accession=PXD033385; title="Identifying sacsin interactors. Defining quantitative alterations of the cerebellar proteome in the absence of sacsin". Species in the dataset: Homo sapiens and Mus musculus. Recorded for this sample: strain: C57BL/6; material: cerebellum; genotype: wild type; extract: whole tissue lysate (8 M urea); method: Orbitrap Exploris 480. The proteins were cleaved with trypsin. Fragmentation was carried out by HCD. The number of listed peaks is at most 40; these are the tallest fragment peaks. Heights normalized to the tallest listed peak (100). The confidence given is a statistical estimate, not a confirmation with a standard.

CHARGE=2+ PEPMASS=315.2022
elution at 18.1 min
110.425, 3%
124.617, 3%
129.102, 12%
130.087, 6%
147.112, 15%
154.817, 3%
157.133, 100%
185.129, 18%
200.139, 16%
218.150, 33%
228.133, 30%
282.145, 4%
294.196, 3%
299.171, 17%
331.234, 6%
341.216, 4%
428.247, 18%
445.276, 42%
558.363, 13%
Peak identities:
129.102 y1-H2O
130.087 y1-NH3
147.112 y1
157.133 a2
185.129 b2
200.139 y2-H2O
218.150 y2
228.133 internal LGG
299.171 b4
331.234 y3
341.216 internal LGGL
428.247 y5-NH3
445.276 y5
558.363 y6
ID: ALGGLAK, 99%
Molecular formula: C28H52N8O8
Error: -1.5 ppm
Cleavages seen: 5 of 6
Protein match: Ankyrin repeat domain-containing protein 35 (ANKRD35, Q8N283)
Protein's organism: Homo sapiens
Precursor neutral mass: 628.390 Da